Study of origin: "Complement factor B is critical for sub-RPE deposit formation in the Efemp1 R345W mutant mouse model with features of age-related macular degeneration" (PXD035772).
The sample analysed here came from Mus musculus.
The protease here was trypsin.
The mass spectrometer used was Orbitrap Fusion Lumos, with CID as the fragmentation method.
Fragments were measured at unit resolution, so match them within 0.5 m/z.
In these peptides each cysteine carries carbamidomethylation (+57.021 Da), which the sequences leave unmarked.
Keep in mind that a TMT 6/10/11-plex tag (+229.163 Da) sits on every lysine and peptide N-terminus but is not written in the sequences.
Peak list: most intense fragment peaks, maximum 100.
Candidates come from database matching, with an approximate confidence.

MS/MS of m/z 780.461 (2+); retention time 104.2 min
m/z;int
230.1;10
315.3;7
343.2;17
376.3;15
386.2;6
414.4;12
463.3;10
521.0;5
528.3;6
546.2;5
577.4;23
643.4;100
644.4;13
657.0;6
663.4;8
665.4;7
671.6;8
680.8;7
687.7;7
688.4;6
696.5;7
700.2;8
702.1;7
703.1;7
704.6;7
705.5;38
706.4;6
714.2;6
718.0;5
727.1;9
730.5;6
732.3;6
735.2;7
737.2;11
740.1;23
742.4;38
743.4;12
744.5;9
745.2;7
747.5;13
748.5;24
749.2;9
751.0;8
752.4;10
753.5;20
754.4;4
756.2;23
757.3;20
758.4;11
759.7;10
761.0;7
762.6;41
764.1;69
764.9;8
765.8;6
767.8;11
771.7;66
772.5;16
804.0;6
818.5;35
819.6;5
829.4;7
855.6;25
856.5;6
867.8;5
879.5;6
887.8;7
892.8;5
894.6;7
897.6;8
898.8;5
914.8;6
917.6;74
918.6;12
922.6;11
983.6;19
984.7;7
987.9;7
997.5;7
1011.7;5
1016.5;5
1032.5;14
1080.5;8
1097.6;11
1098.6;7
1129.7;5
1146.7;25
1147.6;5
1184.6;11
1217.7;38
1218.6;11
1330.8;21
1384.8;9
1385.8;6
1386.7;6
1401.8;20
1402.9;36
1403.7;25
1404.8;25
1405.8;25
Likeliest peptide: LANDVIQNSK (confident, 99%)
PTMs: only the fixed ones
Molecular formula: C62[13C]8H120N16[15N]2O21
Calculated monoisotopic mass: 1558.9085 Da
Matched intensity: 46%
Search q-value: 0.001
Assignments:
- 376.3: y1 +K
- 463.3: y2 +S
- 577.4: y3 +N
- 705.5: y4 +Q
- 818.5: y5 +I
- 917.6: y6 +V
- 1032.5: y7 +D
- 1146.7: y8 +N
- 1217.7: y9 +A
- 343.2: b1 +L
- 414.4: b2 +A
- 528.3: b3 +N
- 643.4: b4 +D
- 742.4: b5 +V
- 855.6: b6 +I
- 983.6: b7 +Q
- 1097.6: b8 +N
- 1184.6: b9 +S
- 688.4: y4-NH3
- 315.3: a1
- 771.7: precursor-H2O^2+
- 644.4: b4 13C
- 706.4: y4 13C
- 743.4: b5 13C
- 819.6: y5 13C
- 856.5: b6 13C
- 918.6: y6 13C
- 984.7: b7 13C
- 1098.6: b8 13C
- 1147.6: y8 13C
- 1218.6: y9 13C